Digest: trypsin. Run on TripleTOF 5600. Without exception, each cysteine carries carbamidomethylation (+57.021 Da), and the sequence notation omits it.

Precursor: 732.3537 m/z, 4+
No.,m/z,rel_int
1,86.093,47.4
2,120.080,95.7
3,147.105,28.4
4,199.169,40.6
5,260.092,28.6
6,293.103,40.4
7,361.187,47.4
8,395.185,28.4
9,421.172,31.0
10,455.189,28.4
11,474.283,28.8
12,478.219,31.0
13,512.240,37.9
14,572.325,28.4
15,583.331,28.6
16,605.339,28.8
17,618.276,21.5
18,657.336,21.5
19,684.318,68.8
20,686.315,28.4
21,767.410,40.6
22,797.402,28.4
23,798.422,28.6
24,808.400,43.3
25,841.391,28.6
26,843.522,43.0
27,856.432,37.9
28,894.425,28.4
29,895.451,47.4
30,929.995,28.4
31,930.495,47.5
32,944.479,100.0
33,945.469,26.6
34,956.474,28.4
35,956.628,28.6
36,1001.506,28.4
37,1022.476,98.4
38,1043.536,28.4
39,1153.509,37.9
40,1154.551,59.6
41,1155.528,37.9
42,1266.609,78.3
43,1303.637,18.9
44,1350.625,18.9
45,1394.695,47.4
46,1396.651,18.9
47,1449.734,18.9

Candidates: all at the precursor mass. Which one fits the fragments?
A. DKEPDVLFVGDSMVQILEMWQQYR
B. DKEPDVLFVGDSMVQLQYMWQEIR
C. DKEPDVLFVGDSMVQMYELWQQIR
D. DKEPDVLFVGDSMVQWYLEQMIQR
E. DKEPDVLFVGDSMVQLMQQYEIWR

The answer is E.

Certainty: almost certain, 99%
Assignments:
361.187,y2
474.283,y3
894.425,y6
1022.476,y7
1153.509,y8
1266.609,y9
1394.695,y10
856.432,y13²⁺
684.318,b6
797.402,b7
944.479,b8
1043.536,b9
421.172,internal QYE
120.080,Imm-F
945.469,b8 M+1